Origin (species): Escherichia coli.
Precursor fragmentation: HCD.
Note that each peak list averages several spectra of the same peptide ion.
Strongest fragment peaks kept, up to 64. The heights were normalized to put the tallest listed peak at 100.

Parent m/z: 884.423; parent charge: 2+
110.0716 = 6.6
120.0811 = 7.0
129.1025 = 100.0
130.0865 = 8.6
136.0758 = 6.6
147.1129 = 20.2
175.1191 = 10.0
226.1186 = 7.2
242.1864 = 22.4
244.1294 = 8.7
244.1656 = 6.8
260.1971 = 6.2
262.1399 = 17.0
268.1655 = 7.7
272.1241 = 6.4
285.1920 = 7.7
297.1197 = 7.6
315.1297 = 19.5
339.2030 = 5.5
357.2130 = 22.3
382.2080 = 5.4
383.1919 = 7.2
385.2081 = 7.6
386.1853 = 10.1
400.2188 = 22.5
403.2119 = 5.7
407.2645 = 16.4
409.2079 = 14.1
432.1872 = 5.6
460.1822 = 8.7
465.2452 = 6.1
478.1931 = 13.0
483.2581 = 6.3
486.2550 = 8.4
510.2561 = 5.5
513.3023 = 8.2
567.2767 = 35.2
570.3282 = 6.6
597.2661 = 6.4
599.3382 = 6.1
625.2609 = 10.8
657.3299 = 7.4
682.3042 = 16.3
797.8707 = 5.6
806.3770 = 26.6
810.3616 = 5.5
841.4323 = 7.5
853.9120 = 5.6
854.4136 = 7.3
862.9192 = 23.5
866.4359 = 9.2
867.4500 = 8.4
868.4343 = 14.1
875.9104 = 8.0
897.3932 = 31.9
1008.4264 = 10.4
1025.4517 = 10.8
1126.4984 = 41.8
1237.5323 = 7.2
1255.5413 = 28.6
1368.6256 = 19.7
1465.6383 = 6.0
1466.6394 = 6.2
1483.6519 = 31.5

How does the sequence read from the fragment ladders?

With m/z 884.423 and charge 2+, the precursor has a neutral mass of 1766.831 Da.

y ions: C-terminus first, starting mass water plus a proton (19.018):
y1 147.1129: +128.0951 = K
y2 262.1399: +115.0270 = D
y3 409.2079: +147.0680 = F
y4 510.2561: +101.0482 = T
y5 567.2767: +57.0206 = G
y6 682.3042: +115.0275 = D
y7 810.3616: +128.0574 = Q
y8 897.3932: +87.0316 = S
y9 1025.4517: +128.0585 = Q
y10 1126.4984: +101.0467 = T
y11 1255.5413: +129.0429 = E
y12 1368.6256: +113.0843 = L/I
y13 1483.6519: +115.0263 = D
The last y ion falls 284.19 short of MH+, which corresponds to a gap that may be K + R (this step gives no order)

From a start of one proton (1.007), the b ions read from the N-terminal end:
b2 285.1920: +284.1847 = a gap that may be K + R (this step gives no order)
b3 400.2188: +115.0268 = D
b4 513.3023: +113.0835 = L/I

So far the sequence reads <284.1847>DLETQSQDGTFDK, with masses in place of the unread parts. Each L may be isoleucine.

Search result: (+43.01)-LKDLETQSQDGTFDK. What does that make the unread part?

Gap 284.1847 -> (+43.01)-LK (284.185)
The peptide's calculated mass is 1766.832 Da.

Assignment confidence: probable
Alternative assignments: LK(+43.01)DLETQSQDGTFDK (outside chance)
Explained peaks (top candidate): 147.1129 [y1] | 262.1399 [y2] | 409.2079 [y3] | 510.2561 [y4] | 567.2767 [y5] | 682.3042 [y6] | 810.3616 [y7] | 897.3932 [y8] | 1025.4517 [y9] | 1126.4984 [y10] | 1255.5413 [y11] | 1368.6256 [y12] | 1483.6519 [y13] | 806.3770 [y14(2+)] | 285.1920 [b2] | 400.2188 [b3] | 513.3023 [b4] | 130.0865 [y1-NH3] | 244.1294 [y2-H2O] | 1008.4264 [y9-NH3] | 1237.5323 [y11-H2O] | 1465.6383 [y13-H2O] | 797.8707 [y14-NH3(2+)] | 268.1655 [b2-NH3] | 382.2080 [b3-H2O] | 383.1919 [b3-NH3] | 129.1025 [a1] | 875.9104 [parent-NH3(2+)] | 357.2130 [internal-KDL] | 486.2550 [internal-KDLE] | 120.0811 [immonium F] | 1466.6394 [y13-H2O M+1]